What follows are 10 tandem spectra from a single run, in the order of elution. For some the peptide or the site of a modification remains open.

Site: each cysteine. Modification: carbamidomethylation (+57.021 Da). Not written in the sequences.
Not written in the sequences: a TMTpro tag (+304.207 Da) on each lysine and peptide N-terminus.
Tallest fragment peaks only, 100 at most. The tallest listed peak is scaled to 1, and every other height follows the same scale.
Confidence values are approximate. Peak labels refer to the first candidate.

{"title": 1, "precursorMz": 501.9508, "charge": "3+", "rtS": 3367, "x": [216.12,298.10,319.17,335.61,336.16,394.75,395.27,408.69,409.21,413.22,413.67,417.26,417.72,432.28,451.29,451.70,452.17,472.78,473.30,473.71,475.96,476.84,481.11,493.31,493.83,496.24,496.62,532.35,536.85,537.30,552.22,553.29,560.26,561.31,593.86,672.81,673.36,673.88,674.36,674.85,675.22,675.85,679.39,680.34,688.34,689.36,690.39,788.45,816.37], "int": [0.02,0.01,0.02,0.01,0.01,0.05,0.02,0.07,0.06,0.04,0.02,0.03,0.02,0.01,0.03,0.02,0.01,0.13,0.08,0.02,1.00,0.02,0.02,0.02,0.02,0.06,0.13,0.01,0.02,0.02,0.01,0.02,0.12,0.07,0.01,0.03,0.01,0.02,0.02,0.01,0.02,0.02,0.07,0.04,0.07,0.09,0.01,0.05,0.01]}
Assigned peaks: y6 (560.26); y7 (688.34); y8++ (413.22); b4 (679.39); b5++ (408.69); b6++ (472.78); a5 (788.45)
Hits:
* LGGFHQGALSGR (prob. 80%)
* none of these (prob. 20%)

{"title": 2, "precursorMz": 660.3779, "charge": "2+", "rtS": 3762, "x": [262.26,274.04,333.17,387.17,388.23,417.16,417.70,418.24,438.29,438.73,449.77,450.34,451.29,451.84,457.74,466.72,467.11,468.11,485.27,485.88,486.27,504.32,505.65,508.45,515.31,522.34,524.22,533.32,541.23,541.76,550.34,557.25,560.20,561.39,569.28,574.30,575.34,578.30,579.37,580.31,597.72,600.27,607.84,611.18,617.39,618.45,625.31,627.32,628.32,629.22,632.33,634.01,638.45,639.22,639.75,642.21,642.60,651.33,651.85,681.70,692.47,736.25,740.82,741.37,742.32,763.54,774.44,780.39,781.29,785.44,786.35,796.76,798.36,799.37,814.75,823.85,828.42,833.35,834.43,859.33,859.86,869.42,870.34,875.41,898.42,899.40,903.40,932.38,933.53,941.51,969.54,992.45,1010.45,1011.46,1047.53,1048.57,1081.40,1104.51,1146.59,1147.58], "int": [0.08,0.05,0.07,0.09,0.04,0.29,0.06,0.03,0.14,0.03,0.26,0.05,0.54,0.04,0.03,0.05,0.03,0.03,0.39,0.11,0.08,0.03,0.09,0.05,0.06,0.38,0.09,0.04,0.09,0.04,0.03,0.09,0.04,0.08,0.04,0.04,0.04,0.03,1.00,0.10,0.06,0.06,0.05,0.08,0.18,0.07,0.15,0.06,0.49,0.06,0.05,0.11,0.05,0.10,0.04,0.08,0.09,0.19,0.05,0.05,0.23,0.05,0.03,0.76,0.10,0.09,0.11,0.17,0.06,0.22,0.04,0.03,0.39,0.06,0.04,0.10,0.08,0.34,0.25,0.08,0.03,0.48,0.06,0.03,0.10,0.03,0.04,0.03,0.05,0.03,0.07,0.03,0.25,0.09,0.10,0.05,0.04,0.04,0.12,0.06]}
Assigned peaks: none
Hits: unassigned

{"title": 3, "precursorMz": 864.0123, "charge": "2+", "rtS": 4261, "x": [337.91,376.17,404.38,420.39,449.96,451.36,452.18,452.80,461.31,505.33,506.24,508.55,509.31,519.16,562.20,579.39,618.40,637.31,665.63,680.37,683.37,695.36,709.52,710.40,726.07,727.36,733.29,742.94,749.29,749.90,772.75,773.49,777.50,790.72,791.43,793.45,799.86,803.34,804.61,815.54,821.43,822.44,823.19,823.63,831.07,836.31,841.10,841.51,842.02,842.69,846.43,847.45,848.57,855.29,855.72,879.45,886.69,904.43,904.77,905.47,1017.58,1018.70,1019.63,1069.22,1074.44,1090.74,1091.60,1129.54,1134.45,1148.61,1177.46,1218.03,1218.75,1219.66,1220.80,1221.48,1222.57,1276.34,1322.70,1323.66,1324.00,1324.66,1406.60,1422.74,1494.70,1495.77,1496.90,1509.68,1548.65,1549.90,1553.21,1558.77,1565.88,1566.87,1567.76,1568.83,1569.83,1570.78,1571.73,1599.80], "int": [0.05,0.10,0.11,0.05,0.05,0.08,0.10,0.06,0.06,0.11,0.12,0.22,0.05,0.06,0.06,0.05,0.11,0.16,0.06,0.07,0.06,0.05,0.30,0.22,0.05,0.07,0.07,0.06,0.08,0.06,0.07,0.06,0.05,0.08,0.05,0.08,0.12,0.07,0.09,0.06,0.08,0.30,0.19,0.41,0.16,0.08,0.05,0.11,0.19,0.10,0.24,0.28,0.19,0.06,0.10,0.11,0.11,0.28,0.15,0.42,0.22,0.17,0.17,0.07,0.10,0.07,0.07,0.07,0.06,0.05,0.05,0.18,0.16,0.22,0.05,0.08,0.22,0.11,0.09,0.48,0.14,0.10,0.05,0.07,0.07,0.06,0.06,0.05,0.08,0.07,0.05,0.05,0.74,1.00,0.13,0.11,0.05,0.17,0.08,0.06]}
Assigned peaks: none
Hits: unidentified

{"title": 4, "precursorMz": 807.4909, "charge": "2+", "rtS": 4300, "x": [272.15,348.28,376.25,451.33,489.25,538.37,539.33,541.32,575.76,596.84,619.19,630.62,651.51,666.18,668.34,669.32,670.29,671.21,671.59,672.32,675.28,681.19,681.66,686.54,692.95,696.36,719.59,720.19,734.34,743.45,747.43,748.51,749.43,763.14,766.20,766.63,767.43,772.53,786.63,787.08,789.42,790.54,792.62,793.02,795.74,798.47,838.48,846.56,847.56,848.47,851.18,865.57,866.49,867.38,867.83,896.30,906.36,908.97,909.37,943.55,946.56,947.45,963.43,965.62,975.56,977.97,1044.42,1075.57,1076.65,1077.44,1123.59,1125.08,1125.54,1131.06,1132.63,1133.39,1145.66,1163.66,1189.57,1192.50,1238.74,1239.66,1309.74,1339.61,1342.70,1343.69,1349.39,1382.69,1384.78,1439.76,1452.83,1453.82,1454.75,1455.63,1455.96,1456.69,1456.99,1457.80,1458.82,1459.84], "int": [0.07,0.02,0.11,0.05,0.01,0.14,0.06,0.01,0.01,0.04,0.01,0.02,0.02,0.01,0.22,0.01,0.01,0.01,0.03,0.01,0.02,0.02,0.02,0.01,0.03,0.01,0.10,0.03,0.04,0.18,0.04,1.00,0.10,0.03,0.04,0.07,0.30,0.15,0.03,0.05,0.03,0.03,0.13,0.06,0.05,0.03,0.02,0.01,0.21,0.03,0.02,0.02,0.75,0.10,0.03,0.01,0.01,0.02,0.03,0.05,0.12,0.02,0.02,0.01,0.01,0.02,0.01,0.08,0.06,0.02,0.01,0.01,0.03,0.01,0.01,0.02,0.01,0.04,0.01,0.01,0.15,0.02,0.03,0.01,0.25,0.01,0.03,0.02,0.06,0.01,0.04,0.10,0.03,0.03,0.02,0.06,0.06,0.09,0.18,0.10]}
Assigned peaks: none
Hits: not identified

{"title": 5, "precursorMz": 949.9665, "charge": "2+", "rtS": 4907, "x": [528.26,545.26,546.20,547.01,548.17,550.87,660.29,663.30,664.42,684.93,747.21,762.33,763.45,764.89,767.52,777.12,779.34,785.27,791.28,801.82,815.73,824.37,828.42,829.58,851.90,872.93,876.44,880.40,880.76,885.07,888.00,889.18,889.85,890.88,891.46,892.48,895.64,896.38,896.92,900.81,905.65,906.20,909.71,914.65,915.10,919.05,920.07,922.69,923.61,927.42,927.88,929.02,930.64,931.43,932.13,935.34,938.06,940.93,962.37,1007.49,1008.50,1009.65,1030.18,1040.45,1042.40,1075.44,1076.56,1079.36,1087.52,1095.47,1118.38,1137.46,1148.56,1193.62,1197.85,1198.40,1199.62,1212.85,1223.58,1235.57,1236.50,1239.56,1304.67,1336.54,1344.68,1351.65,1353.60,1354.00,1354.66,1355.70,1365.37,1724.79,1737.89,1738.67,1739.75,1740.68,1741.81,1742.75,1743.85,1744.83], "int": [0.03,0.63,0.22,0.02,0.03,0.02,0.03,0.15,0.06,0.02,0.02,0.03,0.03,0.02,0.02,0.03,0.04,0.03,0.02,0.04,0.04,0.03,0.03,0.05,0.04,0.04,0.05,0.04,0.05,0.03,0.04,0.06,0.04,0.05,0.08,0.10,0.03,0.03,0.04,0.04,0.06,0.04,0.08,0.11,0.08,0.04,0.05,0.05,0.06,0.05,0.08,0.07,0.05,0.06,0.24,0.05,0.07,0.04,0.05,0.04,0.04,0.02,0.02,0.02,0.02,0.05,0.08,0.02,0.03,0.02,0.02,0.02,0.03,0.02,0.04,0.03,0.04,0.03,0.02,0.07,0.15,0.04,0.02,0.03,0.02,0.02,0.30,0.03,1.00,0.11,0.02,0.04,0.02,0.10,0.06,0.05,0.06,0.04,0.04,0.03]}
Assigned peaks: none
Hits: no peptide assigned

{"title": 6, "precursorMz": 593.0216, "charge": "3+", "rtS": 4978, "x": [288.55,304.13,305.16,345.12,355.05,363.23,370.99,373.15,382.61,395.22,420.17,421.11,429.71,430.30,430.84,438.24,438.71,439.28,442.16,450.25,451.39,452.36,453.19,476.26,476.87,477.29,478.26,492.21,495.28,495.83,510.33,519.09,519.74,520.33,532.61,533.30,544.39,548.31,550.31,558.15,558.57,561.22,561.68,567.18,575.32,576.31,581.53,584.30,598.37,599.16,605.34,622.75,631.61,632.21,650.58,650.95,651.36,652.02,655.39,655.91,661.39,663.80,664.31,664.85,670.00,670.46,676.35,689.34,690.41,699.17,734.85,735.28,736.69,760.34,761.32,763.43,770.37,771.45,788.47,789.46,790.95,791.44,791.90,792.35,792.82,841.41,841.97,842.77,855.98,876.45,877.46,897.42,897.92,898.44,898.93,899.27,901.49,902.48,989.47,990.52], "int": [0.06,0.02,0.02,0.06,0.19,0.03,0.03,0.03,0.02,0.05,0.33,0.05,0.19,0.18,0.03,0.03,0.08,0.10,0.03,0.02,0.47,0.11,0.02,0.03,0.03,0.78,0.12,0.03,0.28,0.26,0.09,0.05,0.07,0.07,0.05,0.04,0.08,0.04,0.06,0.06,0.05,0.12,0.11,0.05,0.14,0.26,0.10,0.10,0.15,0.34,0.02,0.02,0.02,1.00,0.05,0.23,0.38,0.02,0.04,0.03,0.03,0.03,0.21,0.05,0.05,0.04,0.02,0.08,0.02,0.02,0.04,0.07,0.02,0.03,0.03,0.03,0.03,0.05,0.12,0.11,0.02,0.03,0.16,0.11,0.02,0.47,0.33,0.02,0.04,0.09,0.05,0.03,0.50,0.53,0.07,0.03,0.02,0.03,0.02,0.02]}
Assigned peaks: none
Hits: not identified

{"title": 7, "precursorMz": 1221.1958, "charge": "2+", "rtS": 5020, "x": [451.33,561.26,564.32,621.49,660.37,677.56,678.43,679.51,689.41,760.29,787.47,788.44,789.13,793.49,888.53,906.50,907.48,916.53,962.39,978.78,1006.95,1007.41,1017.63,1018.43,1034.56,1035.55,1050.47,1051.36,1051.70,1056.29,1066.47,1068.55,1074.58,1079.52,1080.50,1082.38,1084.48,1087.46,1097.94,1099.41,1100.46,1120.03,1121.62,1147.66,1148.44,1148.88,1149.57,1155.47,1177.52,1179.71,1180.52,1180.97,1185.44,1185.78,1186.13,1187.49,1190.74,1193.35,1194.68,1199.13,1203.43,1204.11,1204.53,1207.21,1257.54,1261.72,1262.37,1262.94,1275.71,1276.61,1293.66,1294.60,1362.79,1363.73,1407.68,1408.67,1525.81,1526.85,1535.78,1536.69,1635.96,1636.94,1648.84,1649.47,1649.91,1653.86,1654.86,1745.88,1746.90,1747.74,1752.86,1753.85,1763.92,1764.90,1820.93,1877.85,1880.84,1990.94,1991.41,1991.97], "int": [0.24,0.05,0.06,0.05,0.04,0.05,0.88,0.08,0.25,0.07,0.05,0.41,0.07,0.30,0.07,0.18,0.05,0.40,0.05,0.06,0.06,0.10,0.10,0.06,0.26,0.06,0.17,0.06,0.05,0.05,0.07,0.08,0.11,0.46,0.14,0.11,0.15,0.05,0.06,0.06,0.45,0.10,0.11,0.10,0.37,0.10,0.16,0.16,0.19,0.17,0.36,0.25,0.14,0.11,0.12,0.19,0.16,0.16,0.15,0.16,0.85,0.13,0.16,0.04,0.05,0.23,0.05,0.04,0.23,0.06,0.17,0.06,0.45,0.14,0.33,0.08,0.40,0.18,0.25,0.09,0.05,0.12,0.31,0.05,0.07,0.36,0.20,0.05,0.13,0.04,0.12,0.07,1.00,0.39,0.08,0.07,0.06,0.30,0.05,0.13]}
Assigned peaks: none
Hits: no confident match

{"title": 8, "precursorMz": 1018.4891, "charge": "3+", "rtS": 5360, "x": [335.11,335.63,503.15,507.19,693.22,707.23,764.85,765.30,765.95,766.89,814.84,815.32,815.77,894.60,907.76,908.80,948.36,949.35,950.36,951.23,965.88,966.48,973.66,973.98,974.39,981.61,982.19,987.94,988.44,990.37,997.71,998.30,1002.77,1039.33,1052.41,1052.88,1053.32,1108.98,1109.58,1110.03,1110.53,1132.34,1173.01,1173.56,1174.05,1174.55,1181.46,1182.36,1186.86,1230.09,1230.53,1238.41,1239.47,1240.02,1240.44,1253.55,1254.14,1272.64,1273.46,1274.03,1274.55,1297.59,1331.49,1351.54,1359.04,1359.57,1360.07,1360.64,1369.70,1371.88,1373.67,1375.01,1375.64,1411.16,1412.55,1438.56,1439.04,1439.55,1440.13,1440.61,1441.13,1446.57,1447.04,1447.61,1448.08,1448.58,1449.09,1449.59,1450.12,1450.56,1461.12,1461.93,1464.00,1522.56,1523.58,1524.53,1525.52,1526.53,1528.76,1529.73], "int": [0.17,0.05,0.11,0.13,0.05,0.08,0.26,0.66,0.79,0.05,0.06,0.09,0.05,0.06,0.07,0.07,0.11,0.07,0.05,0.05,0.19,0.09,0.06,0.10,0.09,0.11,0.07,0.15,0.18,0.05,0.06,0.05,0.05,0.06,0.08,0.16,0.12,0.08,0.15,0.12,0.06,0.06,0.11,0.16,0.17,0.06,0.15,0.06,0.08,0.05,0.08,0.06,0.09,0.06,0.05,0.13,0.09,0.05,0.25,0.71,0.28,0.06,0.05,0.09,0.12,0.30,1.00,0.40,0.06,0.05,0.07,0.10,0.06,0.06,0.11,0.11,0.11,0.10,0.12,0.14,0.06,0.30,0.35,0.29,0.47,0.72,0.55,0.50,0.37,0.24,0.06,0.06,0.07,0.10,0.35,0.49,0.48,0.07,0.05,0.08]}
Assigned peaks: none
Hits: no peptide assigned

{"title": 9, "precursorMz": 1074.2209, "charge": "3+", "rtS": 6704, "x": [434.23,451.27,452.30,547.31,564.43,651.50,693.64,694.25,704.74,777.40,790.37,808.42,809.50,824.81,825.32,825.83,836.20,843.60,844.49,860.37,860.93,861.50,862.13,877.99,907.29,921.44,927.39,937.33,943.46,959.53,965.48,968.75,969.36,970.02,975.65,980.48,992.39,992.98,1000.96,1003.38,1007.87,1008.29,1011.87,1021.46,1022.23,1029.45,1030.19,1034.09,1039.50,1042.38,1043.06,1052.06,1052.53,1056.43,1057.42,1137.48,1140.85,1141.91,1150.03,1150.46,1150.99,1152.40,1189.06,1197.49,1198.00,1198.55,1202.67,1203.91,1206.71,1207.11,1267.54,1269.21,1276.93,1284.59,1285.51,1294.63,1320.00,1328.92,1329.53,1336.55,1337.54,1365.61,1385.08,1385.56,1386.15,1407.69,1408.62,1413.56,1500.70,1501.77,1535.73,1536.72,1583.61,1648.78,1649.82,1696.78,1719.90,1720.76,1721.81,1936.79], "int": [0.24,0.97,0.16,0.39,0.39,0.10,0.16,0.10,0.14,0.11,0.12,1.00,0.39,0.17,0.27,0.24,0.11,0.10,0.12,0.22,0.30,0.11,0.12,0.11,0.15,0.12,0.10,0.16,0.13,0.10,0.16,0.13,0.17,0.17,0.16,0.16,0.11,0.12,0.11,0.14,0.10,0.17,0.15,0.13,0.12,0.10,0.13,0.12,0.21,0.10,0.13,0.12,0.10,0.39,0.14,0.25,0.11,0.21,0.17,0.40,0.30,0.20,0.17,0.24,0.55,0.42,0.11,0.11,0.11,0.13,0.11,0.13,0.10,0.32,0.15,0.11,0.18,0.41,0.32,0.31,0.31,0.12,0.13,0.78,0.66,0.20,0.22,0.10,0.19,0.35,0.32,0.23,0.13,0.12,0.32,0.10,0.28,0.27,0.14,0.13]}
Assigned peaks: none
Hits: no peptide assigned

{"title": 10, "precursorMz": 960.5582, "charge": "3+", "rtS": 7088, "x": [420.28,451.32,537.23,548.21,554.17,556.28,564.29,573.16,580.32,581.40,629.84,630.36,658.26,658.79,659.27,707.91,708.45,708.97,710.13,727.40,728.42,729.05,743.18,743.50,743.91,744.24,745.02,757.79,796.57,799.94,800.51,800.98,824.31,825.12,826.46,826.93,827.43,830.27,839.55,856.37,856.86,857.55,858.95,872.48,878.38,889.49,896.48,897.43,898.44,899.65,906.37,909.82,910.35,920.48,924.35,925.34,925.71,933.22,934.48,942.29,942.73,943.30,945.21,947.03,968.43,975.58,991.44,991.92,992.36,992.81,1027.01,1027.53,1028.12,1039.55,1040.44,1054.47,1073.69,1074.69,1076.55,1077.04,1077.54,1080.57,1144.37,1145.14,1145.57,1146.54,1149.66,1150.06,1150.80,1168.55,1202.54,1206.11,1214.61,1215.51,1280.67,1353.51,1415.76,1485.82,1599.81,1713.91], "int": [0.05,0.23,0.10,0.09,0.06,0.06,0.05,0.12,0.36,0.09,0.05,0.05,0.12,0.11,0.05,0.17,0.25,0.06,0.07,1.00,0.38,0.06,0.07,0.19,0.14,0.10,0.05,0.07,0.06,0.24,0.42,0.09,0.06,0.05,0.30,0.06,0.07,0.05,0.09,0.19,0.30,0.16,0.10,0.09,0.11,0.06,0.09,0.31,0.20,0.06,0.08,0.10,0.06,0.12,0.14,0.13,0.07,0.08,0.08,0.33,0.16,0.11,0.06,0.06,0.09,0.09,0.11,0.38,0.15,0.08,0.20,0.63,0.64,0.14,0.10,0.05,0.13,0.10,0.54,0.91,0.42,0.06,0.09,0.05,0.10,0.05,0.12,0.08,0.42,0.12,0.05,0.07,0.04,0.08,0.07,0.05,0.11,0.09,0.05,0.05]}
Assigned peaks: none
Hits: unassigned

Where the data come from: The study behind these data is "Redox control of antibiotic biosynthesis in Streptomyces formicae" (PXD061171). This one is from Streptomyces formicae. Sample conditions: material: whole-cell biomass; medium: SFM agar; time: 5 days growth. The protease used was trypsin. Instrument and fragmentation method: Orbitrap Eclipse, CID. Expect fragment mass errors of up to 0.5 m/z.